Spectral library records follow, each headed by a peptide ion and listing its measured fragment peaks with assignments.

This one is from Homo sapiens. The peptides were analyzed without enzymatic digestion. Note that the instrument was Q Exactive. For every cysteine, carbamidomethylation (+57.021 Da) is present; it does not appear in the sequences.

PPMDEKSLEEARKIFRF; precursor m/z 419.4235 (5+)
BEGIN PEAKS
102.055 11 (Imm-E)
104.053 3 (Imm-M)
120.081 11 (Imm-F)
129.102 25
130.050 3
148.025 7
153.102 4
173.128 16 (int. SL-CO)
187.143 2
195.112 2 (b2)
201.105 4 (int. PM-CO)
201.123 5 (int. SL)
215.138 2
229.100 2 (int. PM)
240.134 7
286.138 2
297.038 16
309.154 2
313.529 2
322.187 3 (y2)
327.165 4
344.127 18 (int. PMD)
404.980 2
405.230 4
409.730 3
440.257 4
441.179 50 (b4)
502.953 3
524.344 9
525.298 3 (y8-NH3²⁺)
570.221 3 (b5)
582.337 2 (y4)
790.505 5
837.499 6
919.540 9
937.566 44 (y7)
1031.575 6
1048.586 10
1048.607 6 (y8-H2O)
1066.610 52 (y8)
1146.738 16
1159.627 5
1177.643 27 (y9-H2O)
1195.654 69 (y9)
1248.695 6
1259.826 6
1308.739 21 (y10)
1378.750 6 (y11-NH3)
1395.780 55 (y11)
1431.874 44
1523.872 5 (y12)
1611.966 19
1634.894 100 (y13-H2O)
1652.908 14 (y13)
1750.911 4 (y14-NH3)
1767.916 4
1767.939 18 (y14)
1848.958 8
1880.949 5 (y15-H2O)
1898.979 32 (y15)
1946.001 6
1978.004 14 (y16-H2O)
1996.022 91 (y16)
2093.081 72 (precursor)
END PEAKS
Certainty: very strong

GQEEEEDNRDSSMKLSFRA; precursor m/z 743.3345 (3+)
BEGIN PEAKS
101.070 1 (Imm-Q)
102.055 2 (Imm-E)
110.071 2
120.080 1 (Imm-F)
129.066 3
129.102 8
136.074 2
138.054 2
141.065 1
167.054 2
169.061 5 (b2-NH3)
171.075 1
186.087 10 (b2)
204.085 2
215.137 2
217.117 1
239.093 2
241.079 2
298.102 2 (b3-NH3)
299.061 7
300.059 2
315.126 2 (b3)
359.023 3
383.199 1
417.029 2
480.255 3 (y4)
593.335 6 (y5)
601.108 4
706.357 7 (y12²⁺)
706.849 4
721.035 2
731.654 2
736.324 3
737.669 3 (precursor-NH3³⁺)
737.839 5
737.982 7
739.116 3
741.267 4
741.410 7
741.550 6
791.927 2
807.746 2
820.467 1
821.776 2
824.139 2
832.417 1
857.426 2
884.401 2 (y15-NH3²⁺)
893.892 3
948.921 4 (y16-NH3²⁺)
958.413 3
1012.950 4 (y17-H2O²⁺)
1013.423 3
1021.956 3 (y17²⁺)
1023.445 3
1026.524 5 (y9)
1472.654 2
1526.723 5 (y13)
1655.759 8 (y14)
1784.826 12 (y15)
1913.856 17 (y16)
2042.904 46 (y17)
2192.946 8
2227.994 100
END PEAKS
Certainty: very strong